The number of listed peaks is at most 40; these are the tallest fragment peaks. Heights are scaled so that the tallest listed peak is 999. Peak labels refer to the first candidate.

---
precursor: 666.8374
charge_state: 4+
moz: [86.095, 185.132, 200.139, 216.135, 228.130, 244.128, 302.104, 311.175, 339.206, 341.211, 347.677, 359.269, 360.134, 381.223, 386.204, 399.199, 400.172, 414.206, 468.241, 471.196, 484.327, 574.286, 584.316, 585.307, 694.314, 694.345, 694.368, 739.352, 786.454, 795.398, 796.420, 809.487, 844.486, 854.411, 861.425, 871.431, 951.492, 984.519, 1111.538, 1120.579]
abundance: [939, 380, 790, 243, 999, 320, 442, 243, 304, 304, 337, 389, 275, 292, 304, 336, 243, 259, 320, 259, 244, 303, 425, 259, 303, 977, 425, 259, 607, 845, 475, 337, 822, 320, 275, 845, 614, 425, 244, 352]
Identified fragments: 381.223 -> y3, 694.345 -> y6, 347.677 -> y6^2+, 795.398 -> y7, 951.492 -> y9, 1111.538 -> y10, 228.130 -> b2, 871.431 -> b8, 984.519 -> b9, 216.135 -> y2-18, 739.352 -> b7-17, 854.411 -> b8-17, 200.139 -> a2, 185.132 -> internal-LA, 86.095 -> imm L/I
Potential peptides:
1. NILSNVDDILAATAAAC(+57.02)GVTPTDFSK (about even)
Neutral mass: 2663.320 Da

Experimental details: The origin of the sample is Homo sapiens. Recorded for this sample: material: induced pluripotent stem cells; strain: 32R1-P32. Digestion: trypsin. MS instrument: TripleTOF 5600.